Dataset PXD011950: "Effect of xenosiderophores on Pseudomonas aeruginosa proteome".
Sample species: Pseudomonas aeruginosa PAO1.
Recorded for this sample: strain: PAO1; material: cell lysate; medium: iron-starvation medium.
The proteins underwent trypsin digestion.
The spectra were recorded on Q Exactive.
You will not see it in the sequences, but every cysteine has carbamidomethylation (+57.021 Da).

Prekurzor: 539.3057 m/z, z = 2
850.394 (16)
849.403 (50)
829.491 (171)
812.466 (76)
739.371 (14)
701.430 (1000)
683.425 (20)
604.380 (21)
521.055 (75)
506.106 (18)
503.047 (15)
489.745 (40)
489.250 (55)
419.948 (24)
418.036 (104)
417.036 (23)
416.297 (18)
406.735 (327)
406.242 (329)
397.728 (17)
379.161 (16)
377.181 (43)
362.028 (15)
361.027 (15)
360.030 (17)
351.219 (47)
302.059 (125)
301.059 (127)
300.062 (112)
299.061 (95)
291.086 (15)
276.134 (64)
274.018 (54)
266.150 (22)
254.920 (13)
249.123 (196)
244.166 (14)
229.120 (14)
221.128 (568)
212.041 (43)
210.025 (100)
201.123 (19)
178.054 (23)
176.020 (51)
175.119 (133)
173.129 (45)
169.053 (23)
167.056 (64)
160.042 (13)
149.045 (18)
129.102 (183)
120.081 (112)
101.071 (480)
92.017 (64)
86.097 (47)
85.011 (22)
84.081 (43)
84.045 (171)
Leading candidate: TFQPSTLKR, 0.99
Modified residues: none
Molecular formula: C48H80N14O14
Error: -0.9 ppm
Protein's organism: Pseudomonas aeruginosa
Measured neutral mass: 1076.597 Da
Order not shown by the fragments: T1-F2, S5-T6, L7-K8
Interpreted peaks:
Imm-Q-NH3	84.045
Imm-K-NH3	84.081
Imm-L/I	86.097
Imm-Q	101.071
Imm-F	120.081
y1	175.119
a2	221.128
b2	249.123
internal FQ	276.134
y6++	351.219
b3	377.181
y7-H2O++	406.242
y7-NH3++	406.735
y3	416.297
y5	604.380
y6-H2O	683.425
y6	701.430
y7-NH3	812.466
y7	829.491